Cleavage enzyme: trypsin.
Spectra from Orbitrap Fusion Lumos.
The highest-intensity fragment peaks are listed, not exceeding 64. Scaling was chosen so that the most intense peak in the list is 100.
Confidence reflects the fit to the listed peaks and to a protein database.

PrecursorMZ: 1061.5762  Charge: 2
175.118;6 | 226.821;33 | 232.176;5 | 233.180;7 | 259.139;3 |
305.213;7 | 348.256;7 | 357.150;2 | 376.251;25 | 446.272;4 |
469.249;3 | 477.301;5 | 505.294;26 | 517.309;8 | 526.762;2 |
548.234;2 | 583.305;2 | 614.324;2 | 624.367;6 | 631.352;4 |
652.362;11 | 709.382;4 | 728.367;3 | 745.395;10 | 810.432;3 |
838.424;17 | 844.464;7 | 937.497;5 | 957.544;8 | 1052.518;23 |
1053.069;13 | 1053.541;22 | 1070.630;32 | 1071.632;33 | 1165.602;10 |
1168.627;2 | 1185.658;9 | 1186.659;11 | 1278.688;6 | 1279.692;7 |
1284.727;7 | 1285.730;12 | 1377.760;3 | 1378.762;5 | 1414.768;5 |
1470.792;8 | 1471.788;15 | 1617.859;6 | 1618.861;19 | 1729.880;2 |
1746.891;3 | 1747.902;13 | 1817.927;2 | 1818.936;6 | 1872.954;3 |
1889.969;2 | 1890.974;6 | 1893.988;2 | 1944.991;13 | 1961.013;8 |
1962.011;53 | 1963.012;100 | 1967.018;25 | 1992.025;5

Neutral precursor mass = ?
Computed: 2121.138 Da. Method: (m/z − 1.00728) × 2.

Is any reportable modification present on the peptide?
Affirmative: a TMTpro tag on the N-terminus.

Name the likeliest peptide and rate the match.
(tmtpro)-AEFGEVDILVNNAGITR
Assignment confidence: 0.99

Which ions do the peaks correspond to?
175.12: y1
259.14: y2-NH3
305.21: tag ion
348.26: a1
357.15: int(NNAG)
376.25: b1
446.27: y4
477.30: a2
505.29: b2
517.31: y5
614.32: y6-NH3
624.37: a3
631.35: y6
652.36: b3
709.38: b4
728.37: y7-NH3
745.40: y7
810.43: a5
838.42: b5
844.46: y8
937.50: b6
957.54: y9
1052.52: b7
1053.07: parent-NH3(2+)
1070.63: y10
1071.63: y10 13C
1165.60: b8
1168.63: y11-NH3
1185.66: y11
1186.66: y11 13C
1278.69: b9
1279.69: b9 13C
1284.73: y12
1377.76: b10
1470.79: y14
1617.86: y15
1729.88: y16-NH3
1746.89: y16

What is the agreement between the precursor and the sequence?
Theory gives m/z 1061.5768; the error is then -0.6 ppm.